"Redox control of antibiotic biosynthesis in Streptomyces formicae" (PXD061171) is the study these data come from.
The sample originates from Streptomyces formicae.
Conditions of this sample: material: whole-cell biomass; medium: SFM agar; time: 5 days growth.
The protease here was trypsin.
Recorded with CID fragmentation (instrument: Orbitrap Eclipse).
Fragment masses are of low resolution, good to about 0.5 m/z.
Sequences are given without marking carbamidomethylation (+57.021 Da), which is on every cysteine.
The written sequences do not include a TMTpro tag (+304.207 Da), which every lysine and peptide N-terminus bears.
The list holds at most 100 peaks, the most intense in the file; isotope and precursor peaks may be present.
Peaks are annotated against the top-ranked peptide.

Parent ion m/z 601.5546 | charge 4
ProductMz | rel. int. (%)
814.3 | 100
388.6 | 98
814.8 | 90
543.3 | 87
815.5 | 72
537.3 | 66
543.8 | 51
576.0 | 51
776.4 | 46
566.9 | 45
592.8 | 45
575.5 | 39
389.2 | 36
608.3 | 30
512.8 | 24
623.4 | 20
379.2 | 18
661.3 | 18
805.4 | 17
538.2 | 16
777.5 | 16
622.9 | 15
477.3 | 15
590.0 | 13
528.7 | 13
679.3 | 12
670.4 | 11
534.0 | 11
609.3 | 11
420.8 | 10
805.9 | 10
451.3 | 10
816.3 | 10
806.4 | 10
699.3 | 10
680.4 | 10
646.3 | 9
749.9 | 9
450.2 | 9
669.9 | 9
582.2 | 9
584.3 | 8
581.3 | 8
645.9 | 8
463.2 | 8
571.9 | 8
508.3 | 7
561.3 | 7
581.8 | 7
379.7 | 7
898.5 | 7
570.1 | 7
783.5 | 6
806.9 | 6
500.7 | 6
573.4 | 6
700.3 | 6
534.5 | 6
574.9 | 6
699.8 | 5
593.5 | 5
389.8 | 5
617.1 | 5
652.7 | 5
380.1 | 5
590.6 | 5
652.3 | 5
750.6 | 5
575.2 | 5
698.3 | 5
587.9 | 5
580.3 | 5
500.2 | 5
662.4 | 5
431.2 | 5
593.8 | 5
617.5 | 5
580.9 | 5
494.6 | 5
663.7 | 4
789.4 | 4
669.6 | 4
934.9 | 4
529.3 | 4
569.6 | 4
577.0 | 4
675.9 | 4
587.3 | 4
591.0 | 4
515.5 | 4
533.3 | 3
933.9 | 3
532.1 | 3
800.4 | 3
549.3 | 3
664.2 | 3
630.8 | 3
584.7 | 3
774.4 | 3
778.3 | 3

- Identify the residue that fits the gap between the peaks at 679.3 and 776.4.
  Here the gap is 97.1, a match for proline (P) with its residue mass of 97.1.

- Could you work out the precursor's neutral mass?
  M = (m/z − 1.00728) × 4 = 2402.189 Da.

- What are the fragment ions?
  * 379.2 = y3 +GFR
* 450.2 = y4 +A
* 537.3 = y5 +S
* 608.3 = y6 +A
* 679.3 = y7 +A
* 776.4 = y8 +P
* 774.4 = b4
* 699.3 = b9++
* 749.9 = b10++ +T
* 814.3 = b11++ +E
* 805.4 = b11-H2O++
* 661.3 = b3 or y7-H2O
* 538.2 = y5 M+1
* 609.3 = y6 M+1
* 777.5 = y8 M+1

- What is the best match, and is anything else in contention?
  LNELSFHDHTEPAASAGFR 0.99

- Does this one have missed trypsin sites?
  The peptide contains none.